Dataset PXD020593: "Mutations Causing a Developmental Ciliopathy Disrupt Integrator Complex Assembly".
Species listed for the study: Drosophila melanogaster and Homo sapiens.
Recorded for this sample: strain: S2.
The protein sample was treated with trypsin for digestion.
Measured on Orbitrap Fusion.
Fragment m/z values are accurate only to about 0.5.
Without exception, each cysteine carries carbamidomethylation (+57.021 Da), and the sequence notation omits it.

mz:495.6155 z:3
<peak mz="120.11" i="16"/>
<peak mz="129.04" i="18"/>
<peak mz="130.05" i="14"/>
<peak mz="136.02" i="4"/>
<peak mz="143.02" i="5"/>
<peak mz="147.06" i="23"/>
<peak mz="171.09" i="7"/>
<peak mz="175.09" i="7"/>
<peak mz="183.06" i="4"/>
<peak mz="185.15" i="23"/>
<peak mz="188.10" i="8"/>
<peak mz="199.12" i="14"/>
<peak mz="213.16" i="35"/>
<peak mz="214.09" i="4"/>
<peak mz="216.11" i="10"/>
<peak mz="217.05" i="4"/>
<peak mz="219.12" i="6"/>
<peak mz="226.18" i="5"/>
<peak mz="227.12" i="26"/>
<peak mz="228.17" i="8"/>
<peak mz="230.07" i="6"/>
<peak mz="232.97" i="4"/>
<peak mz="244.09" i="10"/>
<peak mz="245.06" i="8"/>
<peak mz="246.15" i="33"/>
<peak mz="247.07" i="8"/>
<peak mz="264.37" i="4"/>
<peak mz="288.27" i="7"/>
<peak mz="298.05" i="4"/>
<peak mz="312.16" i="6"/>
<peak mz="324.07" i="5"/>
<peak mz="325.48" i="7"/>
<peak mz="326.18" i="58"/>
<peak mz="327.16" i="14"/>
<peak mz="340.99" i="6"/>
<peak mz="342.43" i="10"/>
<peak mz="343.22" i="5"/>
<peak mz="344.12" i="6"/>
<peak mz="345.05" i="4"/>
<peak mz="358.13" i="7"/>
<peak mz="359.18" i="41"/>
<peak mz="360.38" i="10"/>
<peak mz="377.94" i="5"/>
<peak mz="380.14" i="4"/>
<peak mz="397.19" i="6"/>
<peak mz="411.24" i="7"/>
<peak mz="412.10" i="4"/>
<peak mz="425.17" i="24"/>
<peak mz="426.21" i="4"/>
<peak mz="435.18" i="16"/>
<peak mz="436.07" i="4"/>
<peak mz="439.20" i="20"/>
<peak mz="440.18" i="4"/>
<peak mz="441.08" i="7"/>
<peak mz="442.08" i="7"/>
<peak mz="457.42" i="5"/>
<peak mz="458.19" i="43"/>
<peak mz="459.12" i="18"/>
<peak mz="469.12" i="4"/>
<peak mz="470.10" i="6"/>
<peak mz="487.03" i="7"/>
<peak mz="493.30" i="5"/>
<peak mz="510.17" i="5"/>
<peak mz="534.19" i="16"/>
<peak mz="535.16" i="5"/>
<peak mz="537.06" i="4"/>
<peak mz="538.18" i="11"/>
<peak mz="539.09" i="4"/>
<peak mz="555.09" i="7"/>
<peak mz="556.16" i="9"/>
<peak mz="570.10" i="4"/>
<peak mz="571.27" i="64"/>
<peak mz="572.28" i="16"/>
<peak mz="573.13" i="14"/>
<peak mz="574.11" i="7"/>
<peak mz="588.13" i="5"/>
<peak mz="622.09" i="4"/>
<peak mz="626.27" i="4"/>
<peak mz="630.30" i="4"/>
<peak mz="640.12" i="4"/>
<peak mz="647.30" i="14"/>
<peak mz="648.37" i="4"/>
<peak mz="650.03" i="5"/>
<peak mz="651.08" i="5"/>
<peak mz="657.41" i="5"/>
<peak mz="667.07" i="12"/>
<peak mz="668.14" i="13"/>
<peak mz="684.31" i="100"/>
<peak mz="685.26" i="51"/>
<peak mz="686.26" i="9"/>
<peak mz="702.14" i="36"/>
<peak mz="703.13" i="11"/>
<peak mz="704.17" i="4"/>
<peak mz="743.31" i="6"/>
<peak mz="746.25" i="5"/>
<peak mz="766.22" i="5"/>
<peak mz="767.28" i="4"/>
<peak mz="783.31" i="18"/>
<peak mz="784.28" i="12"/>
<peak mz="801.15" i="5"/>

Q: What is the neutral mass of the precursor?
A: Evaluating 3 × (m/z − 1.00728) gives 1483.825 Da.

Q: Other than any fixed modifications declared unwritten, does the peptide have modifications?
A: No.

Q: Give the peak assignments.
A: 147.06 y1, 246.15 y2, 359.18 y3, 458.19 y4, 571.27 y5, 684.31 y6, 216.11 b2, 344.12 b3, 702.14 b6, 801.15 b7, 129.04 y1-H2O, 556.16 b5-NH3, 572.28 y5 M+1, 685.26 y6 M+1, 703.13 b6 M+1

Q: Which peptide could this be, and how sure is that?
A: NTQDNEVLLVLVK, probability 99%

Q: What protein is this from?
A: Integrator complex subunit 1 (IntS1, Q9W1C5, Drosophila melanogaster), residues 376 to 388.